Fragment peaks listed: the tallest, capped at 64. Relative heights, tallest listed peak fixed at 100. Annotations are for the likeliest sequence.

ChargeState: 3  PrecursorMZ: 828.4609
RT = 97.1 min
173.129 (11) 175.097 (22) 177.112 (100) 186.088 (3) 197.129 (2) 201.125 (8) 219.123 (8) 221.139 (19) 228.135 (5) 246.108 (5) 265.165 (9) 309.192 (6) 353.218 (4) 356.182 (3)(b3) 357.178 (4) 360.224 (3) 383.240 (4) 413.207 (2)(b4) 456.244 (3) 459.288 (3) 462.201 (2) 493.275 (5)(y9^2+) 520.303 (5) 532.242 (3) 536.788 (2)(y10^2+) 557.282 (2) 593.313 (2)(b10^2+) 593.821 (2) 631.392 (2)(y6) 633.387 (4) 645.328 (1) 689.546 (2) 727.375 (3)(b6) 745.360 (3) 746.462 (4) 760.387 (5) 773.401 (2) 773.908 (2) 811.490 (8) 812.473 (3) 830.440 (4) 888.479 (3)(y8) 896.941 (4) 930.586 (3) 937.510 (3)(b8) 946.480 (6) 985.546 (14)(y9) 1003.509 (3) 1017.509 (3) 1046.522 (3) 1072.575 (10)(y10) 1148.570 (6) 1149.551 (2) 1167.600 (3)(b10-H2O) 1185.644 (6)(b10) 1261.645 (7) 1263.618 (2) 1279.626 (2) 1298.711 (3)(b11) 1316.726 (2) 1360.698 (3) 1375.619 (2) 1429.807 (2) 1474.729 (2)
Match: [Acetyl]-VDVGKWPIFTLLSPQEAGSIRK (good, 90%)
PTMs: acetylation on the N-terminus | Error: +1.0 ppm | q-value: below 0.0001 | Protein: RCC1 and BTB domain-containing protein 1 (Rcbtb1, Q6NXM2) | Position in protein: 2-23

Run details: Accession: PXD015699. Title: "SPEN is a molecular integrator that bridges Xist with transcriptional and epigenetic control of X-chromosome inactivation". The sample analysed here came from Mus musculus. The sample: material: nuclear extract; extract: GFP-trap immunoprecipitate. Peptides were produced with trypsin as the protease. How were the spectra acquired? On Q Exactive HF-X, using HCD.